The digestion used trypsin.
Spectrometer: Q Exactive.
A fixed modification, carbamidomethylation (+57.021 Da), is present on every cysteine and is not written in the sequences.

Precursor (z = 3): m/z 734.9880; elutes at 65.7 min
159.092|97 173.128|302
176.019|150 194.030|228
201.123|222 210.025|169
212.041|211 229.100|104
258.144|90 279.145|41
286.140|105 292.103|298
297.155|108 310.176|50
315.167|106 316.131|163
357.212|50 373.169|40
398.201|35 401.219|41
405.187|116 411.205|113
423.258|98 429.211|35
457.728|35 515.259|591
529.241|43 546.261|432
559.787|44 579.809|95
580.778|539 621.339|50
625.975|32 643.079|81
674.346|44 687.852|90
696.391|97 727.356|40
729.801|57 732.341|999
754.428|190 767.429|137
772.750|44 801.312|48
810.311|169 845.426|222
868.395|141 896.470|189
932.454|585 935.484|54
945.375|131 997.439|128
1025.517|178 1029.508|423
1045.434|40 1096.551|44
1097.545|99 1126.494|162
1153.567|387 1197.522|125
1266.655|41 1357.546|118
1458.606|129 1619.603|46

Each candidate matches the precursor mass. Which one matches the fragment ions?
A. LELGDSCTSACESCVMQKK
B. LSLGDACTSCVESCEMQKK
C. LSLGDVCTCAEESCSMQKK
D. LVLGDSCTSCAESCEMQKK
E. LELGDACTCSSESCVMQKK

C, peptide LSLGDVCTCAEESCSMQKK.

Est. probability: 99%
Fragment ions: 173.13 [a2+]; 201.12 [b2+]; 1126.49 [y9+]; 868.40 [y7+]; 945.38 [y16++]; 1458.61 [y12+]; 997.44 [y8+]; 1197.52 [y10+]; 1357.55 [y11+]; 729.80 [y12++]; 621.34 [y5+]; 801.31 [y13-NH3++]; 1045.43 [y18++]